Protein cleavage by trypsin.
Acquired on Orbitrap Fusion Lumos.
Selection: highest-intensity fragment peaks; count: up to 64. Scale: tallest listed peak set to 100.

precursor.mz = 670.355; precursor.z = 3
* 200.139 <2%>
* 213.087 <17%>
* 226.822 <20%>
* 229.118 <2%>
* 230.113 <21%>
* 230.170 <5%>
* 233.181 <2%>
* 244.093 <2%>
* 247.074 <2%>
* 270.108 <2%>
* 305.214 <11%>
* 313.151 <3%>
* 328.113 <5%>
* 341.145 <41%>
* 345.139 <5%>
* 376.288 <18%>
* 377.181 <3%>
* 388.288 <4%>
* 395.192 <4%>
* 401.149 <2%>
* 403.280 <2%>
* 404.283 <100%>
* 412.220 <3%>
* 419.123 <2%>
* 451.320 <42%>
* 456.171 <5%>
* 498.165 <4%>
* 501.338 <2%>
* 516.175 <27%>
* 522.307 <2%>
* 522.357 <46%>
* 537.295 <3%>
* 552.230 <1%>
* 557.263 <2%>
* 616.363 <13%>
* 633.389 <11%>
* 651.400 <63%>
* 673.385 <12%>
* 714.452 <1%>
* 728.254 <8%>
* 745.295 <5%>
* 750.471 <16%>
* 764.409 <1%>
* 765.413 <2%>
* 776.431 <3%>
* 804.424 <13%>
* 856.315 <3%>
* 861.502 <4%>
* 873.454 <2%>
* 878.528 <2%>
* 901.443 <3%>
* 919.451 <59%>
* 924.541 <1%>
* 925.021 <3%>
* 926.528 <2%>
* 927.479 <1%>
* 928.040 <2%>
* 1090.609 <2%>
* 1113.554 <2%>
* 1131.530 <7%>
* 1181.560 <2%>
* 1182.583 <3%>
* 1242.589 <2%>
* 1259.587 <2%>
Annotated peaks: int. PN[Deamidated] = 213.087 | int. VE = 229.118 | int. DQ = 244.093 | int. MD = 247.074 | int. PN[Deamidated]G = 270.108 | whole tag = 305.214 | int. DPD = 328.113 | int. PDQ = 341.145 | a_1+ = 376.288 | int. PN[Deamidated]GM = 401.149 | b_1+ = 404.283 | int. N[Deamidated]GMD = 419.123 | y_1+ = 451.320 | int. DPDQ = 456.171 | b_2+ = 501.338 | int. PN[Deamidated]GMD = 516.175 | y_2+ = 522.357 | y_7-NH3++ = 537.295 | b_3+ = 616.363 | y_3-H2O+ = 633.389 | y_3+ = 651.400 | b_4+ = 673.385 | y_4+ = 750.471 | a_5+ = 776.431 | b_5+ = 804.424 | y_5-NH3+ = 861.502 | y_5+ = 878.528 | b_6-H2O+ = 901.443 | b_6+ = 919.451 | y_7+ = 1090.609 | b_8+ = 1131.530 | b_9+ = 1259.587
Rank 1: [TMTpro]-VPN[Deamidated]GMDPDQVEAK[TMTpro] (0.99)
Modifications: a TMTpro tag on the N-terminus, deamidation on N3 and a TMTpro tag on K13
Elemental formula: C74[13C]14H143N17[15N]4O29S
Matched intensity: 81%
Bond coverage: 11 of 12
Source protein: Oligoribonuclease (Bd1346, Q6MNB4)
Species: Bdellovibrio bacteriovorus
Precursor neutral mass: 2008.043 Da